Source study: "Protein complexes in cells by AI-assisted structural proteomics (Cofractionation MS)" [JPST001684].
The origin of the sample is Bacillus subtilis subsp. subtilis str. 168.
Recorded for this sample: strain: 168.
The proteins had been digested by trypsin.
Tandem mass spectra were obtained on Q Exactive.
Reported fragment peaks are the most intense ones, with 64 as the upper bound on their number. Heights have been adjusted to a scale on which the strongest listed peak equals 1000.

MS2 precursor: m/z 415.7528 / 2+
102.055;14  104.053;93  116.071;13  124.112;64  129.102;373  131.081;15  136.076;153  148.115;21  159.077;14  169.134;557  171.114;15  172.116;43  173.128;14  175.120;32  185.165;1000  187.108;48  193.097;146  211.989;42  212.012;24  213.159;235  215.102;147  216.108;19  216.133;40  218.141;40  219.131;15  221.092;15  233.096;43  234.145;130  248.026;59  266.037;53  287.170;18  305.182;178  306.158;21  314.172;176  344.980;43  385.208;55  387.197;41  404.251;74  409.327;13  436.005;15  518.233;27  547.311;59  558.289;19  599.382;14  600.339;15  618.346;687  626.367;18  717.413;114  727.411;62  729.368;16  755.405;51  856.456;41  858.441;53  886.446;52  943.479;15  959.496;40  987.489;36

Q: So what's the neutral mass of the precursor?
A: Result 829.491 Da; calc: (m/z − 1.00728) × 2.

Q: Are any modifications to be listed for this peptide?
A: Yes, list methylation on E4.

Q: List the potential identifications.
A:
1. LVAE[Methyl]VASK: 0.90

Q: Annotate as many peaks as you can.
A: 129.102 y1-18, 131.081 int AS-28, 159.077 int AS, 171.114 int VA, 185.165 a2, 187.108 int AE[Methyl]-28, 213.159 b2, 215.102 int AE[Methyl], 216.108 int AE[Methyl] 13C, 216.133 y2-18, 234.145 y2, 287.170 y3-18, 305.182 y3, 314.172 int VAE[Methyl], 385.208 int AE[Methyl]VA, 404.251 y4, 547.311 y5, 600.339 y6-18, 618.346 y6, 717.413 y7

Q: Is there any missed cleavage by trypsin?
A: None present.